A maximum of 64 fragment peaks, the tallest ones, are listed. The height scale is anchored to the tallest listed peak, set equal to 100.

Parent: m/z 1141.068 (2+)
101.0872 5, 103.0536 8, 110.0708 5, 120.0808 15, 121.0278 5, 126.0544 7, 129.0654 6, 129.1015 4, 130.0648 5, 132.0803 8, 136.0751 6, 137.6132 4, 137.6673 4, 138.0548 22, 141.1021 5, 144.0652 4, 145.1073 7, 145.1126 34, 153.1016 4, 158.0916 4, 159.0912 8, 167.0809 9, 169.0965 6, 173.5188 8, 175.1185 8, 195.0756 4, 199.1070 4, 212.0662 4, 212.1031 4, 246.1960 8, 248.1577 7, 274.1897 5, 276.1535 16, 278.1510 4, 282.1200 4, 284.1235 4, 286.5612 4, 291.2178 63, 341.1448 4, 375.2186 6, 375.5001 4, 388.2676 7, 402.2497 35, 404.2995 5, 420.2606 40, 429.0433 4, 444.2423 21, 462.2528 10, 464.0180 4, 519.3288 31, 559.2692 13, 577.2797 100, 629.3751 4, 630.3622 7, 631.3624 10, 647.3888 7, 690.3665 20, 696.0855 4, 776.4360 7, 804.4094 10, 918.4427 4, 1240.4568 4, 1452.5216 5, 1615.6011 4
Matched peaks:
y1 291.2178
y2 420.2606
y3 519.3288
y4 647.3888
y5 776.4360
b1 276.1535
b2 375.2186
b3 462.2528
b4 577.2797
b5 690.3665
b6 804.4094
b7 918.4427
y1-NH3 274.1897
y2-H2O 402.2497
y4-H2O 629.3751
y4-NH3 630.3622
b3-H2O 444.2423
b4-H2O 559.2692
a1 248.1577
imm. W 159.0912
Match: (+144.10)-MVSDINNAWGC(+57.02)LEQVEK(+144.10)
Estimated confidence: confident
Modified residues: an iTRAQ 4-plex tag on the N-terminus, carbamidomethylation on C11 and an iTRAQ 4-plex tag on K17
Molecular formula: C92[13C]6H157N25[15N]2O31S2
Matched intensity: 59%
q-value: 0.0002
Taxon: Homo sapiens

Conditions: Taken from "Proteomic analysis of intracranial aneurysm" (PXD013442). Species of origin: Homo sapiens. Peptides were produced with trypsin as the protease. Mass spectrometer: LTQ Orbitrap. Fragmentation method: HCD.